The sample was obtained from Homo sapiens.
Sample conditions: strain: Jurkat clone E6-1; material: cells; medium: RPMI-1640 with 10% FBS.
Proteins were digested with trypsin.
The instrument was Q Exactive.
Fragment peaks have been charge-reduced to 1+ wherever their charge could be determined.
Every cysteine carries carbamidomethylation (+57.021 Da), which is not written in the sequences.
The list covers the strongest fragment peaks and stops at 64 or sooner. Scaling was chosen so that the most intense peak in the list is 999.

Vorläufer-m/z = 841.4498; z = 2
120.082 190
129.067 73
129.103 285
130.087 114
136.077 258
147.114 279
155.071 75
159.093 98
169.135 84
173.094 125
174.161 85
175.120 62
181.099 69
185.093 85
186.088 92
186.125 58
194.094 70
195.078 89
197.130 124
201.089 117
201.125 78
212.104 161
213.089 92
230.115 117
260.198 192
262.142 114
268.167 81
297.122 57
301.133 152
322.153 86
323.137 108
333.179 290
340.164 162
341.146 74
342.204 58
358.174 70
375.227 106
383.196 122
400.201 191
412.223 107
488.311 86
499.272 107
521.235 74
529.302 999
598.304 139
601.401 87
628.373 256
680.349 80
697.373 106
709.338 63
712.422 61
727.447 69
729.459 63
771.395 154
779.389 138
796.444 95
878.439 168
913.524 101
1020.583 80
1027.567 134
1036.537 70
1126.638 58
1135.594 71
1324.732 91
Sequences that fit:
1) QTQPTVNWVVPVADK | firm, 99%
Mods: none; Molecular formula: C76H120N20O23; Calculated monoisotopic mass: 1680.8835 Da; Bonds covered: 11 of 14; Protein match: Epidermal growth factor receptor substrate 15-like 1 (EPS15L1, Q9UBC2); Residues: 262-276; Protein's organism: Homo sapiens; Observed mass: 1680.885 Da; Order not fixed by the main ion series: Q1-T2, P4-T5, P11-V12
Labelled peaks:
120.082 190 "unknown"
129.067 73 "unknown"
129.103 285 "y1-H2O"
130.087 114 "y1-NH3"
136.077 258 "unknown"
147.114 279 "y1"
155.071 75 "unknown"
159.093 98 "Imm-W"
169.135 84 "int. VP-CO"
173.094 125 "unknown"
174.161 85 "unknown"
175.120 62 "unknown"
181.099 69 "unknown"
185.093 85 "unknown"
186.088 92 "unknown"
186.125 58 "unknown"
194.094 70 "unknown"
195.078 89 "unknown"
197.130 124 "int. VP"
201.089 117 "unknown"
201.125 78 "int. TV"
212.104 161 "b2-H2O"
213.089 92 "b2-NH3"
230.115 117 "b2"
260.198 192 "unknown"
262.142 114 "y2"
268.167 81 "int. PVA"
297.122 57 "unknown"
301.133 152 "int. NW"
322.153 86 "unknown"
323.137 108 "unknown"
333.179 290 "y3"
340.164 162 "b3-H2O"
341.146 74 "b3-NH3"
342.204 58 "unknown"
358.174 70 "b3"
375.227 106 "unknown"
383.196 122 "int. PVAD"
400.201 191 "int. VNW"
412.223 107 "int. PTVN"
488.311 86 "unknown"
499.272 107 "int. VNWV"
521.235 74 "unknown"
529.302 999 "y5"
598.304 139 "int. PTVNW"
601.401 87 "unknown"
628.373 256 "y6"
680.349 80 "unknown"
697.373 106 "int. PTVNWV"
709.338 63 "unknown"
712.422 61 "unknown"
727.447 69 "y7"
729.459 63 "unknown"
771.395 154 "unknown"
779.389 138 "unknown"
796.444 95 "unknown"
878.439 168 "unknown"
913.524 101 "y8"
1020.583 80 "unknown"
1027.567 134 "y9"
1036.537 70 "b9-H2O"
1126.638 58 "y10"
1135.594 71 "b10-H2O"
1324.732 91 "y12"